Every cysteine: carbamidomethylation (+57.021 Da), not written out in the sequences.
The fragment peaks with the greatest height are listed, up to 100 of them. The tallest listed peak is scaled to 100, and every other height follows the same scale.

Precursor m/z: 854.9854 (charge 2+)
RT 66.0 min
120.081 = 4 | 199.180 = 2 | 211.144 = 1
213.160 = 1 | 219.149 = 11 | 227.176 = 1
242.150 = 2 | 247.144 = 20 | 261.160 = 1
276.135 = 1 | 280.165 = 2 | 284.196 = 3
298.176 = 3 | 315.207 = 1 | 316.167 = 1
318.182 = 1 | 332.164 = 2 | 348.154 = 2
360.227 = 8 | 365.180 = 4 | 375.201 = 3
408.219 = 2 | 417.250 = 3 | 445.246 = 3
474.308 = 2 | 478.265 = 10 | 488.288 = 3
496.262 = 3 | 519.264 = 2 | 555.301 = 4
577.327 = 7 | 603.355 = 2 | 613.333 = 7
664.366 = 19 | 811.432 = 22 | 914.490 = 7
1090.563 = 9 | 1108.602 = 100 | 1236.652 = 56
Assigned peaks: 365.180 -> y2+ +W(+31.99)K | 478.265 -> y3+ +L | 577.327 -> y4+ +V | 664.366 -> y5+ +S | 811.432 -> y6+ +F | 1108.602 -> y9+ +PSI | 1236.652 -> y11+ +GA | 247.144 -> b2+ +FV | 360.227 -> b3+ +I | 348.154 -> y2-NH3+ | 219.149 -> a2+ | 199.180 -> int IL-CO | 213.160 -> int VI | 227.176 -> int IL | 242.150 -> int LGA | 261.160 -> int IF | 280.165 -> int PSI-H2O | 284.196 -> int ILG | 298.176 -> int PSI | 445.246 -> int PSIF | 120.081 -> F immonium
Best hit: FVILGAPSIFSVLW(+31.99)K, probability 0.90
PTMs: dioxidation on W14; Chemical formula: C85H129N17O20; Calculated monoisotopic mass: 1707.9600 Da; Cleavages seen: 9 of 14; From protein: CRAL-TRIO domain-containing protein (PPAR00522_LOCUS8850, A0A7S0UYL0); Position in protein: 181-195; Order not fixed by the main ion series: F1-V2, G5-A6, P7-I9, W14-K15

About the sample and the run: The sample was prepared from Polytomella sp. SAG 198.80. Conditions of this sample: strain: SAG 198.80; material: cells; medium: HBP medium with butyrate (1 gC/L); time: exponential growth phase. Digestion of the proteins employed trypsin. MS used: Q Exactive HF.